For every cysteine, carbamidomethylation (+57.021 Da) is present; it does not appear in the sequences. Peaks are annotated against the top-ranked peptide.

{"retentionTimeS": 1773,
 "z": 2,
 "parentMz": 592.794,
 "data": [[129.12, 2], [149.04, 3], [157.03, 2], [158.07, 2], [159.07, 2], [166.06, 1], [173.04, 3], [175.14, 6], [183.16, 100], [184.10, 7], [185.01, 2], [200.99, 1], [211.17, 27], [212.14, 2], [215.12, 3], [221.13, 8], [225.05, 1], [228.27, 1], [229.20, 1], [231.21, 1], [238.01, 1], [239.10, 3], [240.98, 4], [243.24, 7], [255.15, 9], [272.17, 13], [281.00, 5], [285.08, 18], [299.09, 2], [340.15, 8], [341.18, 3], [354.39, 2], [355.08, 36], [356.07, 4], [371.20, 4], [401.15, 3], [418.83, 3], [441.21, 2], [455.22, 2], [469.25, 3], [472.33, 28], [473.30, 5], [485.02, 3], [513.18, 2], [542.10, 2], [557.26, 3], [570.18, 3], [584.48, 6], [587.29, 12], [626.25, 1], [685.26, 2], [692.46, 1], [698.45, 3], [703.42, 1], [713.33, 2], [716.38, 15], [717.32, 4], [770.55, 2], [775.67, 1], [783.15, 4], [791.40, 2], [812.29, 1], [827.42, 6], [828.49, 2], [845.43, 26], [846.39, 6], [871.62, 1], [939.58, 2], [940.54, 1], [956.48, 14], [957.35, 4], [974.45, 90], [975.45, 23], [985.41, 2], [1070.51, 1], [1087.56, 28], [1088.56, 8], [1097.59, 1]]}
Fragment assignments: {"183.16": "a2+", "974.45": "y8+", "1087.56": "y9+", "472.33": "y4+", "211.17": "b2+", "845.43": "y7+", "975.45": "y8+ isotope", "285.08": "y5-H2O++", "716.38": "y6+", "956.48": "y8-H2O+", "272.17": "y2+", "587.29": "y5+", "255.15": "y2-NH3+", "1088.56": "y9+ isotope", "340.15": "b3+", "827.42": "y7-H2O+", "175.14": "y1+", "846.39": "y7+ isotope", "473.30": "y4+ isotope", "371.20": "y3+", "717.32": "y6+ isotope", "469.25": "b4+", "698.45": "y6-H2O+", "157.03": "y1-H2O+", "713.33": "b6+"}
Best candidate: PIEEEDTVPR
Posterior probability: 99%
Next best: none close
Theoretical neutral mass: 1183.5721 Da
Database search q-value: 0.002
Neutral mass: 1183.573 Da
Peptide ends: one end was not made by the enzyme
Stretches of unproven order: none

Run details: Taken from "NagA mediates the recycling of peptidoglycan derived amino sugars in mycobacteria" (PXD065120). Source organism: Mycolicibacterium smegmatis. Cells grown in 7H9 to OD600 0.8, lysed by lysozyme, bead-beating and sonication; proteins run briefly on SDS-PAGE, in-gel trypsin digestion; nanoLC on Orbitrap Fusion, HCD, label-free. Conditions of this sample: material: whole cells; medium: Middlebrook 7H9; time: mid-exponential phase (OD600 0.8); genotype: nagA deletion mutant. The sample was digested using trypsin. Note that the instrument was Orbitrap Fusion. The fragment scans are low resolution (about ±0.5 m/z).